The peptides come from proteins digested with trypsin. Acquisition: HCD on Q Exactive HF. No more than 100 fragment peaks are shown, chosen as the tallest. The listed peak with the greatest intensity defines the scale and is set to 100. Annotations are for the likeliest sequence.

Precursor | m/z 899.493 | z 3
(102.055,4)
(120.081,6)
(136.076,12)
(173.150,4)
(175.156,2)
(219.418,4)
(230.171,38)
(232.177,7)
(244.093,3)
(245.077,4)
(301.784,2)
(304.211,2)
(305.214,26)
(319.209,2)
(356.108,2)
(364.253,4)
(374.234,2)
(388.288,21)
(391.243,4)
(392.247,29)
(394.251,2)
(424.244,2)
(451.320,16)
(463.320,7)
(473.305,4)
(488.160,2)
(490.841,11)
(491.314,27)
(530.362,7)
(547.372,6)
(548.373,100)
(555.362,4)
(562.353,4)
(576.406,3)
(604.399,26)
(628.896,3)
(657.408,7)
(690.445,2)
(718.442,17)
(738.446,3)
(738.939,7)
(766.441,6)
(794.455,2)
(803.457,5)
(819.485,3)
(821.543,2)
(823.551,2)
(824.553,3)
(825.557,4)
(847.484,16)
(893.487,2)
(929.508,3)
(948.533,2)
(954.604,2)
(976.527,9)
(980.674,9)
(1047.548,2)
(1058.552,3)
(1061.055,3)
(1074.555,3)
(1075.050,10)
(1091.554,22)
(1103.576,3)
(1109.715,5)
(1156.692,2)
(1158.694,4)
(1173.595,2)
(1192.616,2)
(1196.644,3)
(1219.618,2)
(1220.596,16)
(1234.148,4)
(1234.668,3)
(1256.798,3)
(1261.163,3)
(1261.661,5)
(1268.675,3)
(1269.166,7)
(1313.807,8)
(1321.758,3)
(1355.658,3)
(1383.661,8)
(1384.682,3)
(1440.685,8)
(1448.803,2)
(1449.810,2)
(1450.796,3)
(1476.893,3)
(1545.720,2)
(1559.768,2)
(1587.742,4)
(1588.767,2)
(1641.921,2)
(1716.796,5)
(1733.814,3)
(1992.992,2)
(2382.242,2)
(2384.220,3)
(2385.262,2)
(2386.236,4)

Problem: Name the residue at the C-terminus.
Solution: Lysine (K).

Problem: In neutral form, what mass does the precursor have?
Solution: By the relation M = (m/z − 1.00728) × 3, M is 2695.457 Da.

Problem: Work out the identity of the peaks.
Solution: 451.320 (y1 +K[+304.2071]) | 548.373 (y2 +P) | 980.674 (y3 +K[+304.2071]) | 490.841 (y3^2) | 1109.715 (y4 +E) | 555.362 (y4^2) | 628.896 (y5^2 +F) | 1313.807 (y6 +G) | 657.408 (y6^2) | 738.939 (y7^2 +Y) | 803.457 (y8^2 +E) | 1103.576 (y13^2) | 392.247 (b1 +[+304.2071]-S) | 491.314 (b2 +V) | 604.399 (b3 +L) | 718.442 (b4 +N) | 847.484 (b5 +E) | 976.527 (b6 +E) | 1091.554 (b7 +D) | 1220.596 (b8 +E) | 1383.661 (b9 +Y) | 1440.685 (b10 +G) | 1587.742 (b11 +F) | 1716.796 (b12 +E) | 1075.050 (b13^2 +K[+304.2071]) | 530.362 (y2-H2O) | 794.455 (y8-H2O^2) | 473.305 (b2-H2O) | 364.253 (a1) | 463.320 (a2) | 576.406 (a3) | 690.445 (a4) | 819.485 (a5) | 948.533 (a6) | 1355.658 (a9) | 893.487 (parent-H2O^3) | 244.093 (int. NE) | 245.077 (int. ED) | 488.160 (int. NEED) | 562.353 (int. EK[+304.2071]) | 766.441 (int. GFEK[+304.2071]) | 102.055 (Imm-E) | 120.081 (Imm-F) | 136.076 (Imm-Y) | 305.214 (intact tag)

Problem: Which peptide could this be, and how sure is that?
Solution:
1) [+304.2071]-SVLNEEDEYGFEK[+304.2071]PK[+304.2071] [very high, 99%]

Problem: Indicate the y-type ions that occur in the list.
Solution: y1, y2, y3, y4, y5, y6, y7, y8 and y13.

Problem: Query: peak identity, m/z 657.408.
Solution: m/z 657.408 is due to y6^2, that is, the last 6 residues (GFEKPK), charge 2+.

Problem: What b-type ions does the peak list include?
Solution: b1, b2, b3, b4, b5, b6, b7, b8, b9, b10, b11, b12 and b13.